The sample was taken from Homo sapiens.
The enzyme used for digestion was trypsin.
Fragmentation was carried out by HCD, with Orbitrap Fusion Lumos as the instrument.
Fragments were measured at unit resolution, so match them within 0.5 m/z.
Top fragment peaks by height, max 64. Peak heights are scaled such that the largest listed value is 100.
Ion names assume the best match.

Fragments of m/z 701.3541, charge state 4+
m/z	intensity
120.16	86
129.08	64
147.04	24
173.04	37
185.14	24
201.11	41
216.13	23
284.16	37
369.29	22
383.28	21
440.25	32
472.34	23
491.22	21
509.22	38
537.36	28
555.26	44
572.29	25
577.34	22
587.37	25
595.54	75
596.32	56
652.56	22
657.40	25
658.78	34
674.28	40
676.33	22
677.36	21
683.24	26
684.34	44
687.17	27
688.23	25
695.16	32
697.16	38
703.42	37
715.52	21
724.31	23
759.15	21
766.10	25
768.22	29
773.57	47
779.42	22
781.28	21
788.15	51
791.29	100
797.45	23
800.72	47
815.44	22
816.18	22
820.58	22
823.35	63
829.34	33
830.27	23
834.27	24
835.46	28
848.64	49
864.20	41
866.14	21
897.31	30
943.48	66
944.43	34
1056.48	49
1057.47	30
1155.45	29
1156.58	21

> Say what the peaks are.
147.04 -> y1+ +K, 284.16 -> y2+ +H, 383.28 -> y3+ +V, 829.34 -> y7+, 943.48 -> y8+ +N, 1056.48 -> y9+ +L, 897.31 -> y24+++, 201.11 -> b2+ +IS, 491.22 -> b9++, 555.26 -> b11++ +AG, 129.08 -> y1-H2O+, 815.44 -> b15-H2O++, 173.04 -> a2+, 697.16 -> precursor-H2O++++, 120.16 -> imm F, 944.43 -> y8+ isotope, 1057.47 -> y9+ isotope

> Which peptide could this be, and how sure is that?
  ISQACELHVAGFDFEVLNEGFLVHK [confident]

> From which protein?
Beta-1,4-glucuronyltransferase 1 (B4GAT1, O43505), residues 350 to 374.

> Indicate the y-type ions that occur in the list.
y1, y2, y3, y7, y8, y9 and y24.

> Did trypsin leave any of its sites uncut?
No missed cleavages.

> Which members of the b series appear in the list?
b2, b9 and b11.